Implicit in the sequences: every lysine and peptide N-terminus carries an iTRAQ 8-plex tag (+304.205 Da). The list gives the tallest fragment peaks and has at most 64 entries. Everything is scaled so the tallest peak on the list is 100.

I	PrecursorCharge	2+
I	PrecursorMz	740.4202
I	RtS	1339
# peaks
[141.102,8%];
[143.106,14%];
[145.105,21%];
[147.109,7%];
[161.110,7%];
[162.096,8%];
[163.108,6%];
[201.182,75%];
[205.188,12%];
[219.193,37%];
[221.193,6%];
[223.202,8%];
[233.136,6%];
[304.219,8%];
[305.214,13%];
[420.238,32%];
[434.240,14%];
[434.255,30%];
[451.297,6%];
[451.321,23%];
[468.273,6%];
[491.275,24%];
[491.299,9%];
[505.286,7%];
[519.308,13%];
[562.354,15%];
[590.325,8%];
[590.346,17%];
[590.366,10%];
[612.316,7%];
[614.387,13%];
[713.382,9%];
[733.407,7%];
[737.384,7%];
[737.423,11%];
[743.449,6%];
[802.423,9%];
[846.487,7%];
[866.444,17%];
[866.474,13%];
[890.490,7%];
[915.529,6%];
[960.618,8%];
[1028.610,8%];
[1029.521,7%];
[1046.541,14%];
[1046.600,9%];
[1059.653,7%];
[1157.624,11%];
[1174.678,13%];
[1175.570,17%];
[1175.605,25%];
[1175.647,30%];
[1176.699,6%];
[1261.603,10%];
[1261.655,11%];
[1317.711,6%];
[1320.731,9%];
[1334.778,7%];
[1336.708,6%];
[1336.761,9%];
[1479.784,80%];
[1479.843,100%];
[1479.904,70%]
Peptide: EGVFEYK, 99%
Modified residues: only the fixed ones | Molecular formula: C55[13C]14H106N14[15N]2O19 | Error: +1.9 ppm | Intensity explained: 28% | Cleavages seen: 6 of 6 | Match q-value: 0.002 | Stretches of unproven order: none
Ion assignments: 305.214 is cleaved tag, 434.255 is b1+, 451.321 is y1+, 491.275 is b2+, 562.354 is a3+, 590.346 is b3+, 614.387 is y2+, 737.423 is b4+, 743.449 is y3+, 866.444 is b5+, 890.490 is y4+, 1029.521 is b6+, 1046.600 is y6+, 1479.843 is precursor+

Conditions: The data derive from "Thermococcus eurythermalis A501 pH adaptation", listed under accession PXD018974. In terms of species, the sample is from Thermococcus eurythermalis. Sample details: strain: A501; material: cells; medium: Thermococcales rich medium; time: mid-exponential phase; mixed conditions: pH 4, pH 7 (control), pH 9; genome: CP008887-CP008888. Proteins were subjected to digestion with trypsin. Instrument for these spectra: TripleTOF 5600.